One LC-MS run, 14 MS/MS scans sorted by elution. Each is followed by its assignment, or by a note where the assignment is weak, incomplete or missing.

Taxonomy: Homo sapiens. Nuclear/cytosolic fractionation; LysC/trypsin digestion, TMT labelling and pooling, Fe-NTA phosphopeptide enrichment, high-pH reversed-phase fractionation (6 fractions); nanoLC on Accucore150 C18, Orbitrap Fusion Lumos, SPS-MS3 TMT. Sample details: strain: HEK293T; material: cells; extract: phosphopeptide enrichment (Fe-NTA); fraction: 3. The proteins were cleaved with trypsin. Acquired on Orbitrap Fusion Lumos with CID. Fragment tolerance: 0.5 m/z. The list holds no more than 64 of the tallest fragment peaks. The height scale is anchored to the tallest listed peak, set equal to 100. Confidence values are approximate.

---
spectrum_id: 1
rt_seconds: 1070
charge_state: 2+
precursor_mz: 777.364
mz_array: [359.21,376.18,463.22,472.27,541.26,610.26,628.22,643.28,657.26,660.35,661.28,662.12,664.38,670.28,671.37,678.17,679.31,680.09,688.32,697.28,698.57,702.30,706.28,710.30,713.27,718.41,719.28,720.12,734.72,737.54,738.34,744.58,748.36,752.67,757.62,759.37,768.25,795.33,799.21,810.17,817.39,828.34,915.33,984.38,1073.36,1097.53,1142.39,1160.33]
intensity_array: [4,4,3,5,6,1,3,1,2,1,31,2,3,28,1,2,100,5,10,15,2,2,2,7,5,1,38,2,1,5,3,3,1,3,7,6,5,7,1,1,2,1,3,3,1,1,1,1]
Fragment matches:
661.28 → y4
795.33 → b5-H3PO4
541.26 → b3-H3PO4
472.27 → b2
768.25 → precursor-H2O++
376.18 → y1
463.22 → y2
628.22 → b4-H3PO4
915.33 → y6
984.38 → y7-H3PO4
662.12 → y4 isotope
817.39 → y6-H3PO4
1073.36 → b7-H2O
1097.53 → y8-H3PO4
ID: [TMT6plex]-EIS[Phospho]SS[Phospho]PTSK[TMT6plex] 85%; else [TMT6plex]-EISS[Phospho]S[Phospho]PTSK[TMT6plex] 10%
Localization is not certain.
Bond coverage: 5 of 8

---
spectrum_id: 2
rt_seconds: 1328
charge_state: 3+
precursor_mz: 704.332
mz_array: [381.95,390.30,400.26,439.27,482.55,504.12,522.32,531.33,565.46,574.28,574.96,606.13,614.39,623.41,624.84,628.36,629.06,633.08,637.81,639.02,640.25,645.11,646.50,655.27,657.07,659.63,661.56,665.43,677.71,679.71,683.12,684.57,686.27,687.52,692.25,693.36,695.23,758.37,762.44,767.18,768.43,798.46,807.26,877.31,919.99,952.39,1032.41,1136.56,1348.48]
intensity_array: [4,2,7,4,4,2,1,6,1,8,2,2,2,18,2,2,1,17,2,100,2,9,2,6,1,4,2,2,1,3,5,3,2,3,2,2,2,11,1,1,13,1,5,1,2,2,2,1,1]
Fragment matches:
623.41 → y11++
768.43 → b6-H3PO4
574.28 → b9++ or y11-H3PO4++
531.33 → y9++
807.26 → b14-H3PO4++
614.39 → y11-H2O++
628.36 → b4
919.99 → b16-H3PO4++
1136.56 → b10-H3PO4
ID: [TMT6plex]-STPLAS[Phospho]PSPSPGRS[Phospho]PQR 90%; else [TMT6plex]-ST[Phospho]PLASPSPSPGRS[Phospho]PQR 5%
Localization is not certain.
Bond coverage: 3 of 16

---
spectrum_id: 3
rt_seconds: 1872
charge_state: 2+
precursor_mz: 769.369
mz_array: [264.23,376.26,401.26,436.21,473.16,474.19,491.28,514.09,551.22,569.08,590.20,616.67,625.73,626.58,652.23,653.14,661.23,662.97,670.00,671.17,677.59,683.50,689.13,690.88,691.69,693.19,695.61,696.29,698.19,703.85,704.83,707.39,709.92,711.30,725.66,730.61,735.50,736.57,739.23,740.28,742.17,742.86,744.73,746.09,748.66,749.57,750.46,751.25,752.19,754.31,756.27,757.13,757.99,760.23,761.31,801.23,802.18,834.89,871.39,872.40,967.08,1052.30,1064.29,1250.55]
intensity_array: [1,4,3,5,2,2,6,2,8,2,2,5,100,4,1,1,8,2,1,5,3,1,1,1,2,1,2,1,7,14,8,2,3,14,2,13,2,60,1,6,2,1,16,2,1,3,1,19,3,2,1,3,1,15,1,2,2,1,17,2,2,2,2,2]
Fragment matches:
625.73 → y9++
871.39 → y6
760.23 → precursor-H2O++
661.23 → y10++
491.28 → y2
436.21 → y6++
376.26 → y1
677.59 → y4
1064.29 → b11-H3PO4
746.09 → b7-H2O
473.16 → y2-H2O
872.40 → y6 isotope
ID: [Acetyl]-SSAPTT[Phospho]PPSVDK[TMT6plex] 80%; else [Acetyl]-SSAPT[Phospho]TPPSVDK[TMT6plex] 20%
Localization is not certain.

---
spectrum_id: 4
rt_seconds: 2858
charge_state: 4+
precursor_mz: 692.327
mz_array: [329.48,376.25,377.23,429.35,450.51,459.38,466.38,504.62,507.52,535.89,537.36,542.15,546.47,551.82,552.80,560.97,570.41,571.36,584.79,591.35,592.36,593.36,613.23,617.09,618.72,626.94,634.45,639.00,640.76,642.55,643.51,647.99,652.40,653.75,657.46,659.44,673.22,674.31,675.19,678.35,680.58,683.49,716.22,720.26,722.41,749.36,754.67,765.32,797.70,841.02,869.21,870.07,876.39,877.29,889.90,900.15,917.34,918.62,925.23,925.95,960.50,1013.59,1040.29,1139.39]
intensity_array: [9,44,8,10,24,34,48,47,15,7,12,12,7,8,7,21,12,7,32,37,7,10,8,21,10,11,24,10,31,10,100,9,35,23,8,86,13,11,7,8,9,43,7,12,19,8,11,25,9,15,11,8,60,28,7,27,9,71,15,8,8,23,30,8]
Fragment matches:
876.39 → b15-H3PO4++
376.25 → y1
683.49 → b11-H3PO4++
591.35 → y3
652.40 → y11++
459.38 → y7++
765.32 → y13++
1013.59 → b7
841.02 → b14-H3PO4++
917.34 → y7
1139.39 → b9-H3PO4
377.23 → y1 isotope
960.50 → b17-H3PO4++
749.36 → y5
535.89 → b8++
889.90 → b14++
592.36 → y3 isotope
ID: [TMT6plex]-GPEEEEIGS[Phospho]PEPM[Oxidation]AAPASASQK[TMT6plex] 90%
Bond coverage: 9 of 21

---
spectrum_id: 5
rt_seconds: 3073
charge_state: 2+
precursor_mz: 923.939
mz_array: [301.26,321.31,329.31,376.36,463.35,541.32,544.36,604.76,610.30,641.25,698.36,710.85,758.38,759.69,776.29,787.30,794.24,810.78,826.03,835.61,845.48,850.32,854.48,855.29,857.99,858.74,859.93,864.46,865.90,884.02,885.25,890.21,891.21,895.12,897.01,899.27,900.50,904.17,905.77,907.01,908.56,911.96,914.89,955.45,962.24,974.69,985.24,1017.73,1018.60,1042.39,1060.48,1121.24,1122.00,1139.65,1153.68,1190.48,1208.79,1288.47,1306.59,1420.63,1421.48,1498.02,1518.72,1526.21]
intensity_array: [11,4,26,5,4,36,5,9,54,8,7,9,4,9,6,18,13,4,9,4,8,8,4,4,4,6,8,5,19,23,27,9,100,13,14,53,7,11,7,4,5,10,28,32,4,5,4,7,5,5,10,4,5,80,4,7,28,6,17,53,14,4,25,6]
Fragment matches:
1139.65 → y11
610.30 → b4-H3PO4
1420.63 → y14-H3PO4
541.32 → b3
955.45 → y9
914.89 → precursor-H2O++
1208.79 → y12-H3PO4
329.31 → b1
1518.72 → y14
787.30 → y7 or b5-H2O
1306.59 → y12
794.24 → b6-H3PO4
301.26 → a1
1060.48 → b8
759.69 → y14++
604.76 → y12-H3PO4++
710.85 → y14-H3PO4++
1288.47 → y12-H2O
864.46 → a6
ID: [TMT6plex]-VPDS[Phospho]PSPAPSLEEGR 98%
Bond coverage: 5 of 14

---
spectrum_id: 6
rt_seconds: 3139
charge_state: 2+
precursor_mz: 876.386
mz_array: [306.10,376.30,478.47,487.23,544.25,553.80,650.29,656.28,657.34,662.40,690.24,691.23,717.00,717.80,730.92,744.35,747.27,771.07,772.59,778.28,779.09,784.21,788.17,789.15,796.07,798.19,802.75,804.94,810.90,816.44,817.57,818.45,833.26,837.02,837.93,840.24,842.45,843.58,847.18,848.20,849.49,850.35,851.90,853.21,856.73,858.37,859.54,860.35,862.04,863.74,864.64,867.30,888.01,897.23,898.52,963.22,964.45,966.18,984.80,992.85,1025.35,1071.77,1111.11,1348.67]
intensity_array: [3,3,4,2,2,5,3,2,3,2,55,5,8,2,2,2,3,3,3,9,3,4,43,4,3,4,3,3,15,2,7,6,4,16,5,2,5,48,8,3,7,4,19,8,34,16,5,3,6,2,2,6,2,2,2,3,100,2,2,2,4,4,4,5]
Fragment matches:
964.45 → b7
690.24 → y6-H3PO4 or b4-NH3
788.17 → y6
778.28 → b5
849.49 → b6
1348.67 → b11-H3PO4
850.35 → b6 isotope
789.15 → y6 isotope
306.10 → y2
650.29 → b3
779.09 → b5 isotope
ID: [TMT6plex]-QEYGAADPGFT[Phospho]MR 99%
Bond coverage: 5 of 12

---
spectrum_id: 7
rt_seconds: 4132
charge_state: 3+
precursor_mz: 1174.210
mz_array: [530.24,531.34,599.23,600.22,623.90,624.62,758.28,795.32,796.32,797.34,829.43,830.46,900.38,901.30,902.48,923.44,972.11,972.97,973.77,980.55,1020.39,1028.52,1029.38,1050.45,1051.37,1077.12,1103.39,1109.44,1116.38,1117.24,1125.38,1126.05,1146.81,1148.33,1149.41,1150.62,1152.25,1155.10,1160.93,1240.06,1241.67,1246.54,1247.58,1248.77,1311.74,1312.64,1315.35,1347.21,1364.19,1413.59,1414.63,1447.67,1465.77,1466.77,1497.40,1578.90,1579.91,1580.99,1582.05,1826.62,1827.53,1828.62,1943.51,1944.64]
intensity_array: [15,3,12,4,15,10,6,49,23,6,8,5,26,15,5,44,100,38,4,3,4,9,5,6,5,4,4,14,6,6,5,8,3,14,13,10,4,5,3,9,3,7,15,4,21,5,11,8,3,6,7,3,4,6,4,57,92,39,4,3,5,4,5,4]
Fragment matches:
972.11 → y17++
1578.90 → b15
795.32 → y7
923.44 → y8
900.38 → b8
796.32 → y7 isotope
623.90 → y11++
901.30 → b8 isotope
530.24 → y4
1028.52 → y18++
829.43 → b7
1246.54 → y11
1466.77 → y13-H2O
758.28 → b6
1413.59 → y12
830.46 → b7 isotope
1465.77 → b14
531.34 → y4 isotope
ID: [TMT6plex]-VAESAAAAPQGGPELPPS[Phospho]PAS[Phospho]PPEQPPAPEER 90%
Bond coverage: 10 of 31

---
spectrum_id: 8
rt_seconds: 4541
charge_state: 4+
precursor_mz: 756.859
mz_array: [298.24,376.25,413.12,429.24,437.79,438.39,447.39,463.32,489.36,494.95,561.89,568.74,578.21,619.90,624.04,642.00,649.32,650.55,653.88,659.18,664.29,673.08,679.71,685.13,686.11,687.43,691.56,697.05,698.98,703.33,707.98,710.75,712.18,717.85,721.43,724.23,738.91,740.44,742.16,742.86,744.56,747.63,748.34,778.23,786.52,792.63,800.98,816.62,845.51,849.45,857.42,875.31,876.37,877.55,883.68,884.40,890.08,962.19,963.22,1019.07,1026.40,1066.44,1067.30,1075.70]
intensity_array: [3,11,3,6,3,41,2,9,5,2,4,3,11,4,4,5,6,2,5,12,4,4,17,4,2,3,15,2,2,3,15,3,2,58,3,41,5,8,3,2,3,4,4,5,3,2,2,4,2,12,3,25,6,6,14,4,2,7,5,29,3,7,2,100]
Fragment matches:
1075.70 → b16++
438.39 → y6++
1019.07 → b15++
875.31 → y6
849.45 → b12++
376.25 → y1
578.21 → y3
463.32 → y2
649.32 → y4
778.23 → y5
1026.40 → b16-H3PO4++
857.42 → y6-H2O
687.43 → b10-H3PO4++
ID: [TMT6plex]-T[Phospho]PQPC[Carbamidomethyl]SRPAS[Phospho]PEPELLPEADSK[TMT6plex] 75%; else [TMT6plex]-TPQPC[Carbamidomethyl]S[Phospho]RPAS[Phospho]PEPELLPEADSK[TMT6plex] 20%
Localization is not certain.

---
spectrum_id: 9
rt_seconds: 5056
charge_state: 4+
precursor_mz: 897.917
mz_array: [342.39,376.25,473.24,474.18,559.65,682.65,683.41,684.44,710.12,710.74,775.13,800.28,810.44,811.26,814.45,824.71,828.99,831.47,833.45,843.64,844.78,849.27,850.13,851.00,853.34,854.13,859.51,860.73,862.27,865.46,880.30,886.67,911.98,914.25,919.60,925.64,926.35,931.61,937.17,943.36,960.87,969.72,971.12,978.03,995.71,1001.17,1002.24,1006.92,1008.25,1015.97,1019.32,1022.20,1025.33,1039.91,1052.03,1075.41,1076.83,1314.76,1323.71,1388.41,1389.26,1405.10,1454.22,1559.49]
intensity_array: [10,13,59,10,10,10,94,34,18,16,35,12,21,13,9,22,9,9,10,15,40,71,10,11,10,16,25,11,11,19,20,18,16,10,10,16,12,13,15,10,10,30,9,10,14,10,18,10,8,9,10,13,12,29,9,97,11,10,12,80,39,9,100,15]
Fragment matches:
683.41 → y4
1388.41 → b22++
473.24 → y2
844.78 → b13-H2O++
775.13 → b11++
684.44 → y4 isotope
810.44 → b12++
854.13 → b13++
925.64 → y6-H2O
376.25 → y1
1323.71 → b21++
1025.33 → b16++
342.39 → y4++
474.18 → y2 isotope
1314.76 → b21-H2O++
943.36 → y6
814.45 → y5
1015.97 → b16-H2O++
ID: [TMT6plex]-TREEEEDSTIEASDQVS[Phospho]DDTVEMPLPK[TMT6plex] 55%; else [TMT6plex]-TREEEEDSTIEASDQVSDDT[Phospho]VEMPLPK[TMT6plex] 25%; else [TMT6plex]-TREEEEDSTIEAS[Phospho]DQVSDDTVEMPLPK[TMT6plex] 10%
Localization is not certain.

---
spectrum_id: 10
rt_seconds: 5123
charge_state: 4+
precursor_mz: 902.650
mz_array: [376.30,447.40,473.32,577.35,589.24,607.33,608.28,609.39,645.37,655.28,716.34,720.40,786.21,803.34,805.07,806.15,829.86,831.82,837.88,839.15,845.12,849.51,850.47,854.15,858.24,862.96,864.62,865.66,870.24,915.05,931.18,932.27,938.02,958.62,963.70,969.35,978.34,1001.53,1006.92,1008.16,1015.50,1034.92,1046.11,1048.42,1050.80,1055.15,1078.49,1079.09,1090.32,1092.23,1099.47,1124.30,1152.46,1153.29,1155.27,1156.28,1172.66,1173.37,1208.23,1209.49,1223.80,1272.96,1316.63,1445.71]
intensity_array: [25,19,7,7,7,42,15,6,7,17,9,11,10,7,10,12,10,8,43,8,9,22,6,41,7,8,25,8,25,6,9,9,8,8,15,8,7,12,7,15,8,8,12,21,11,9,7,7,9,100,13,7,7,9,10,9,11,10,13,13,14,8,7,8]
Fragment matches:
607.33 → y3
376.30 → y1
849.51 → y5
447.40 → y2
608.28 → y3 isotope
1208.23 → b19++
720.40 → y4
1172.66 → b18++
1155.27 → y17++
716.34 → b5
1034.92 → b16++
1152.46 → b9
645.37 → b4
803.34 → b6
850.47 → y5 isotope
ID: [TMT6plex]-EGTQASEGYFS[Phospho]QSQEEEFAQSEELC[Carbamidomethyl]AK[TMT6plex] 45%; else [TMT6plex]-EGTQASEGYFSQS[Phospho]QEEEFAQSEELC[Carbamidomethyl]AK[TMT6plex] 35%; else [TMT6plex]-EGTQASEGYFSQSQEEEFAQS[Phospho]EELC[Carbamidomethyl]AK[TMT6plex] 10%; else [TMT6plex]-EGTQASEGY[Phospho]FSQSQEEEFAQSEELC[Carbamidomethyl]AK[TMT6plex] 5%
Localization is not certain.

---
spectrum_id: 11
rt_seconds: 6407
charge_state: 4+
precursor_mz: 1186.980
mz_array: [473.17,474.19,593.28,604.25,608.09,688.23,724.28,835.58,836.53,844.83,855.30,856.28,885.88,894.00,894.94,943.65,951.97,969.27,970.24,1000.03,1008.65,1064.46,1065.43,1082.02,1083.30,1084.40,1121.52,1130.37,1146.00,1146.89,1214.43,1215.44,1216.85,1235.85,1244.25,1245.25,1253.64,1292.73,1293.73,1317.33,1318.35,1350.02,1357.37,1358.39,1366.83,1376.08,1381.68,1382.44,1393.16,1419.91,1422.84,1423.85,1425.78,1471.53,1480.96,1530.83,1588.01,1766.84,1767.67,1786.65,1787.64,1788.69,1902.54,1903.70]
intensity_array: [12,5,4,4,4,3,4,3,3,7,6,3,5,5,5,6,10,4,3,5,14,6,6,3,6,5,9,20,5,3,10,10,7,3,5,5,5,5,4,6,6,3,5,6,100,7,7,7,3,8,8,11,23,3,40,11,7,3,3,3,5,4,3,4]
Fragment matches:
1480.96 → y25-H3PO4++
473.17 → y4
1214.43 → b8
1215.44 → b8 isotope
1422.84 → y23++
1083.30 → b7
855.30 → b5
1146.00 → y18++
474.19 → y4 isotope
1084.40 → b7 isotope
969.27 → b6
724.28 → b4
604.25 → y5
593.28 → b3
1082.02 → y16++
856.28 → b5 isotope
1786.65 → b14
970.24 → b6 isotope
ID: [TMT6plex]-FSEMMNNMGGDEDVDLPEVDGADDDSQDS[Phospho]DDEK[TMT6plex]MPDLE 50%; else [TMT6plex]-FSEMMNNMGGDEDVDLPEVDGADDDS[Phospho]QDSDDEK[TMT6plex]MPDLE 40%
Localization is not certain.

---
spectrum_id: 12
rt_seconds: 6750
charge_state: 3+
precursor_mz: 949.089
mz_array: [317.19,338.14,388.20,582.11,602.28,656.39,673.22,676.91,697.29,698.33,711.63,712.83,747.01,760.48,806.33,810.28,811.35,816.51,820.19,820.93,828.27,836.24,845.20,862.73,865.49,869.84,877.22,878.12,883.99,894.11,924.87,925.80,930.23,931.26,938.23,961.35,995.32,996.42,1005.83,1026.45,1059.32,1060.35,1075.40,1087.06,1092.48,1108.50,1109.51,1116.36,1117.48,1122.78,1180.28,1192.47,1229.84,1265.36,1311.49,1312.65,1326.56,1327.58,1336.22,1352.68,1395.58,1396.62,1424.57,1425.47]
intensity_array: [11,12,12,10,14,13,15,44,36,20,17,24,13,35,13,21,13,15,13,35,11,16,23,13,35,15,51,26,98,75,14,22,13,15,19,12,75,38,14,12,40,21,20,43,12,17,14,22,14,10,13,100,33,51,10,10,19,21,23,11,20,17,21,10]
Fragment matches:
894.11 → y15++
995.32 → y8
877.22 → b13-H3PO4++
676.91 → y11++
1087.06 → y18++
1059.32 → b6
996.42 → y8 isotope
697.29 → y5
865.49 → y14++
760.48 → y12++
1336.22 → b20++
1116.36 → b7
925.80 → b13++
810.28 → y6
1060.35 → b6 isotope
1395.58 → b10-H3PO4
1075.40 → b16++
938.23 → y7
1326.56 → b9
1396.62 → b10-H3PO4 isotope
1108.50 → y9
673.22 → b3
1109.51 → y9 isotope
1117.48 → b7 isotope
811.35 → y6 isotope
747.01 → b11-H3PO4++ or b10++
930.23 → b5
820.19 → b12-H3PO4++
1026.45 → b16-H3PO4++
338.14 → y2
1352.68 → y11
582.11 → y4
ID: [TMT6plex]-Y[Phospho]ISQEEGPLS[Phospho]PFLGQLDEDYR 90%; else [TMT6plex]-YIS[Phospho]QEEGPLS[Phospho]PFLGQLDEDYR 5%
Localization is not certain.
Bond coverage: 14 of 20

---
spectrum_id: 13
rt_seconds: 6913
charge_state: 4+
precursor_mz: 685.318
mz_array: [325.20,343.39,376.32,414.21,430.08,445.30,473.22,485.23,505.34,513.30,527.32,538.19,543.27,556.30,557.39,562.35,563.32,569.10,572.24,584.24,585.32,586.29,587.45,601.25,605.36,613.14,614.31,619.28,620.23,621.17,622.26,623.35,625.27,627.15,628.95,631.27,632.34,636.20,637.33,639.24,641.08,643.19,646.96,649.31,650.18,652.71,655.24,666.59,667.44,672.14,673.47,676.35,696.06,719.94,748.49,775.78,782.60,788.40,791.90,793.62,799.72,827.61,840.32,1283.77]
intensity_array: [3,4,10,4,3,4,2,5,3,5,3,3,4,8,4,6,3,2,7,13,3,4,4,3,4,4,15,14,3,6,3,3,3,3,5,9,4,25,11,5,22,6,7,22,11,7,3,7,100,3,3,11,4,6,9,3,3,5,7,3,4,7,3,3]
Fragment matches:
636.20 → y12++
619.28 → y4
376.32 → y1
748.49 → y14++
556.30 → b7
791.90 → y15++
562.35 → y3
485.23 → b6
414.21 → b5
325.20 → b4-H2O
505.34 → y2
620.23 → y4 isotope
625.27 → b8-H2O
563.32 → y3 isotope
ID: [Acetyl]-AASAAAASAAAASAASGS[Phospho]PGPGEGSAGGEK[TMT6plex] 75%; else [Acetyl]-AASAAAASAAAASAASGSPGPGEGS[Phospho]AGGEK[TMT6plex] 20%
Localization is not certain.

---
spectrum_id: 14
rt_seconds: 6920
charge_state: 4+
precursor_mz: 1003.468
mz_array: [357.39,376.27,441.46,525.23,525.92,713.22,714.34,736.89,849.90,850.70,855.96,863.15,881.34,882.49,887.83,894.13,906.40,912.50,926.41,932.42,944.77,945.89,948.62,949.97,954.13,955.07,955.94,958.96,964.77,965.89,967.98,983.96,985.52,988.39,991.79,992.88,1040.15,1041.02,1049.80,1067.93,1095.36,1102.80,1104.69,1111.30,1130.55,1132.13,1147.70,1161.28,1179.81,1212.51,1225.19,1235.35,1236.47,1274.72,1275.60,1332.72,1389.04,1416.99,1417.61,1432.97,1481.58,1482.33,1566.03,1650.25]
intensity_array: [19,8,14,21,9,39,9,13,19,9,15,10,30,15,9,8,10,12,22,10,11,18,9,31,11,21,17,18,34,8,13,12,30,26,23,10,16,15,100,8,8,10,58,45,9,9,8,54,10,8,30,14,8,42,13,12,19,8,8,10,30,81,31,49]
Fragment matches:
1104.69 → b19++
1161.28 → b20++ or b9
1274.72 → b22++ or b10
713.22 → y7
1566.03 → b28++
1225.19 → b21++
881.34 → y9
1481.58 → b26++
525.23 → y11++
1389.04 → b24++
357.39 → y7++
882.49 → y9 isotope
441.46 → y9++
1235.35 → y13
1432.97 → b26-H3PO4++
714.34 → y7 isotope
1236.47 → y13 isotope
1095.36 → b19-H2O++
ID: [TMT6plex]-APEGDDFLSLHAES[Phospho]DGEGALQVDLGEPAPAPPAADSR 85%; else [TMT6plex]-APEGDDFLS[Phospho]LHAESDGEGALQVDLGEPAPAPPAADSR 5%
Localization is not certain.
Bond coverage: 6 of 36